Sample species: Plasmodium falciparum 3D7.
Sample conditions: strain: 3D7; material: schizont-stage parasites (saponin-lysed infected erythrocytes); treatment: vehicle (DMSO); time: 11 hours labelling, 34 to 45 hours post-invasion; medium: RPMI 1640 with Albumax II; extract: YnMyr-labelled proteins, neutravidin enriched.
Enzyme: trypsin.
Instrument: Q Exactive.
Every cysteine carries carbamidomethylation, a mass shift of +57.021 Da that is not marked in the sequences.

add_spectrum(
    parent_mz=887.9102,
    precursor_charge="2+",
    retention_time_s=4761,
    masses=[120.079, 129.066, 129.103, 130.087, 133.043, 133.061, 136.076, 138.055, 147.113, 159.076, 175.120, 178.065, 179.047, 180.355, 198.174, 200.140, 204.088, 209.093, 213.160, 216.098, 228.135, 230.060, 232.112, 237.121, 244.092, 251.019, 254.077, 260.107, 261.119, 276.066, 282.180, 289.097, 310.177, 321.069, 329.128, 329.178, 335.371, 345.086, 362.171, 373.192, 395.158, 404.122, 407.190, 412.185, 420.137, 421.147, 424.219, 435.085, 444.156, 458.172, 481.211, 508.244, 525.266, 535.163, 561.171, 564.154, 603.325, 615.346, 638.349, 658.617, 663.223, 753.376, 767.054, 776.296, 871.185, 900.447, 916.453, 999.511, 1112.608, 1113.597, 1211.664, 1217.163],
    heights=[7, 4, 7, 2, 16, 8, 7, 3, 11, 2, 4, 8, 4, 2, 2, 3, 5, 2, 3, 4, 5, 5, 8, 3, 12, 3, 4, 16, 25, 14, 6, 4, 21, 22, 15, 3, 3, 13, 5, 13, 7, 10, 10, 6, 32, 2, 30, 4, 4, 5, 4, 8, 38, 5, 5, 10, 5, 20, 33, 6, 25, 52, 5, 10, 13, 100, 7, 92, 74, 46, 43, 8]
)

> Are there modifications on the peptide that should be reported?
None to report.

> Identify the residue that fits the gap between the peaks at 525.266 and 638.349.
The two peaks differ by 113.083; this matches leucine or isoleucine (L/I), residue mass 113.084.

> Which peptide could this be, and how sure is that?
GADCCVLVFDLTNYK
Probability correct: 0.99
Alternative assignments: none found

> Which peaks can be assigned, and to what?
120.079 F immonium
129.066 b2
129.103 y1-H2O
130.087 y1-NH3
133.043 C(cam) immonium
136.076 Y immonium
147.113 y1
213.160 int VL
216.098 a3
232.112 int CV-CO
244.092 b3
260.107 int CV
276.066 int DC
310.177 y2
321.069 int CC
362.171 int VFD
373.192 int CVL
404.122 b4
407.190 y3-NH3
420.137 int CCV
424.219 y3
508.244 y4-NH3
525.266 y4
535.163 int DCCV
564.154 b5
638.349 y5
663.223 b6
753.376 y6
900.447 y7
999.511 y8
1112.608 y9
1211.664 y10

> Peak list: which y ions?
y1, y2, y3, y4, y5, y6, y7, y8, y9 and y10.

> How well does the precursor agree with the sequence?
The expected m/z is 887.9106, making the error -0.4 ppm.

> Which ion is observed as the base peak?
The ion observed at m/z 900.447 is y7. It represents the last 7 residues (FDLTNYK), charge 1+.